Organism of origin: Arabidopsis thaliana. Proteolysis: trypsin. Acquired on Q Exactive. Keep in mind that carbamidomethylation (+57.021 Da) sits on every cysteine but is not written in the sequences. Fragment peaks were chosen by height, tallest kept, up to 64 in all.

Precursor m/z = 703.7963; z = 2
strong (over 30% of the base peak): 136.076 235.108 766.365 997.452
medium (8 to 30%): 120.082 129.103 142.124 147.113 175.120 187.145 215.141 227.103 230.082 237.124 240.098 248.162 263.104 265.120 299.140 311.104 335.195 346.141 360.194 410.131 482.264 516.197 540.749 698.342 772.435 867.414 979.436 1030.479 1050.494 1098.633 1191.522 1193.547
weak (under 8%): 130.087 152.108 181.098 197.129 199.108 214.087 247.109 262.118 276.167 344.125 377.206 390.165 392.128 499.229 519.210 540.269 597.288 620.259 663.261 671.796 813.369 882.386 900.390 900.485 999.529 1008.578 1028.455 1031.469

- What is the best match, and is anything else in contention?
  1. DFM[Oxidation]PSDTDFSTK	99%

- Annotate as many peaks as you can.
  imm(F) 120.082, y1-18 129.103, y1-17 130.087, y1 147.113, a2 235.108, y2 248.162, b2 263.104, y3 335.195, b3-64 346.141, b3-18 392.128, y4 482.264, y9^2 499.229, internal PSDTD 516.197, y5 597.288, internal PSDTDF 663.261, prec-64^2 671.796, y6 698.342, y7 813.369, y8-18 882.386, y8 900.390, y9-18 979.436, y9 997.452

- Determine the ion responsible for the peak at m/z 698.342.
  You are looking at y6 at m/z 698.342, which corresponds to the last 6 residues (TDFSTK), charge 1+.

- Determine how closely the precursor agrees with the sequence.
  Expected m/z 703.7927; deviation +5.2 ppm.

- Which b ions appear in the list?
  b2.

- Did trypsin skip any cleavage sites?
  Missed sites: 0.